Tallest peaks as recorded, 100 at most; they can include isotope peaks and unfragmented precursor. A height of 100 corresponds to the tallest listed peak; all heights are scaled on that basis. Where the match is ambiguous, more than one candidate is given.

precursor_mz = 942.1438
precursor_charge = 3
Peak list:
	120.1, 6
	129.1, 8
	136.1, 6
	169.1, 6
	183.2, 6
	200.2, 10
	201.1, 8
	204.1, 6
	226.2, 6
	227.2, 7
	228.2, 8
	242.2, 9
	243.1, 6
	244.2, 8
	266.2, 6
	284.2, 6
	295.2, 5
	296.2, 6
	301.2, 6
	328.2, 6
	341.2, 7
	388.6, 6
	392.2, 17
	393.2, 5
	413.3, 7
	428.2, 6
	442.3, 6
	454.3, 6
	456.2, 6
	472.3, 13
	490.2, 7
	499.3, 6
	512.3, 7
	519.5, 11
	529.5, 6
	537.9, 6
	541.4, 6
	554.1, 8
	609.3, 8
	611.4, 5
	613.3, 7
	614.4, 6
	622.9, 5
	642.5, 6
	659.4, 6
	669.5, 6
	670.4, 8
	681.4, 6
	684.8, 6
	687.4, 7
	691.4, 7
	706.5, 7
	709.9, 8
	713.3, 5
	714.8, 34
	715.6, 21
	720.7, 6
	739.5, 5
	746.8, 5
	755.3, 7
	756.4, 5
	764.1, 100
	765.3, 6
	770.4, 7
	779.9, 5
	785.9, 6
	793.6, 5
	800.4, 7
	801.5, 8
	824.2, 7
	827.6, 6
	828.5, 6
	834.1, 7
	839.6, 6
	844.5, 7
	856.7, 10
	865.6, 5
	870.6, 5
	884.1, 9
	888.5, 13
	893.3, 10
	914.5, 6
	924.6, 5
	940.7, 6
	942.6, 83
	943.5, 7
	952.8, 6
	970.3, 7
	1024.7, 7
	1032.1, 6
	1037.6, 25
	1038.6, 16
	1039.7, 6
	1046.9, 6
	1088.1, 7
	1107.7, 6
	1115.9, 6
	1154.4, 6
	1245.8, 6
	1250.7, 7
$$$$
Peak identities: 244.2: y2; 301.2: y3; 613.3: y6; 1037.6: y10; 519.5: y10^2+; 764.1: y14^2+; 472.3: b5; 687.4: b7; 800.4: b8; 554.1: y11-H3PO4^2+; 242.2: b3-H2O; 541.4: b6-H2O; 670.4: b7-NH3; 1038.6: y10 isotope
Suggested sequence: ASTVLSQIVASIQPPQS[Phospho]PPETPQSGPK
Match confidence: 0.98
Lower-ranked matches: none
Molecular formula: C120H199N32O44P | Calculated monoisotopic mass: 2823.4056 Da | Precursor error: +1.4 ppm | Cleavages seen: 8 of 26 | Protein: Inactive tyrosine-protein kinase PEAK1 (PEAK1, Q9H792) | Protein's organism: Homo sapiens | Precursor neutral mass: 2823.410 Da

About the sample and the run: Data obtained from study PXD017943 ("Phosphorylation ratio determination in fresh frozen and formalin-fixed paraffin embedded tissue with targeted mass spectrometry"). The specimen is from Homo sapiens. Sample conditions: material: formalin-fixed paraffin-embedded brain tissue; clinical group: glioblastoma multiforme. MS/MS acquired on Orbitrap Fusion Lumos. Fragments were measured at unit resolution, so match them within 0.5 m/z.